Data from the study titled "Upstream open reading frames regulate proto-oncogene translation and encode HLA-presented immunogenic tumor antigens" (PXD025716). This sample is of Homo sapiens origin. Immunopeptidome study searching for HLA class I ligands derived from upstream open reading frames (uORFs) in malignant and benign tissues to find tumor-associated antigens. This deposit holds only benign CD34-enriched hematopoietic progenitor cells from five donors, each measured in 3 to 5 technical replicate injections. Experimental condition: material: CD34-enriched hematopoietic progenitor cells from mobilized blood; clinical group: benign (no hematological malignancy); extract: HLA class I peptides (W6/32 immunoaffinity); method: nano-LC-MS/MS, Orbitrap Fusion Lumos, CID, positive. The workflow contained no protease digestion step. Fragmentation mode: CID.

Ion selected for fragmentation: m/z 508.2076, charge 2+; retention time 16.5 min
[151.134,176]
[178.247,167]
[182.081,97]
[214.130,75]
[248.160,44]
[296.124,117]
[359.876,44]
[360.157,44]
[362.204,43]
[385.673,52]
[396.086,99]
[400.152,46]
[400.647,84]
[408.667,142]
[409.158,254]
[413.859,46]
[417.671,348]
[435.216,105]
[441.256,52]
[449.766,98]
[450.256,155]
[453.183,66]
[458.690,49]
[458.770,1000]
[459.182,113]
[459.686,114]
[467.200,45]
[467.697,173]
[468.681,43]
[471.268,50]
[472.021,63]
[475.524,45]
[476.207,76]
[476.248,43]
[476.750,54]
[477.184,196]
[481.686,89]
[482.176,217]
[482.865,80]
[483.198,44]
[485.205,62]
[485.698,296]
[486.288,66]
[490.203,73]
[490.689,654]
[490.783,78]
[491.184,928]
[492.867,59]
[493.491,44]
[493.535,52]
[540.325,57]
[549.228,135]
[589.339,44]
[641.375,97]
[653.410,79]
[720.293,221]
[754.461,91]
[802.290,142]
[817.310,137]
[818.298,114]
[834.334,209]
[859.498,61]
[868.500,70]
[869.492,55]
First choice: GRM(ox)GMGNNY
P(correct): 50%
Next best: GRMGM(ox)GNNY [45%]
Peaks accounted for (best match):
y1 182.081
y2 296.124
y7 802.290
b2 214.130
b5 549.228
b7 720.293
b8 834.334
b8²⁺ 417.671
b8-NH3 817.310
b8-H2O²⁺ 408.667
b8-NH3²⁺ 409.158
precursor-CH4SO²⁺ 476.207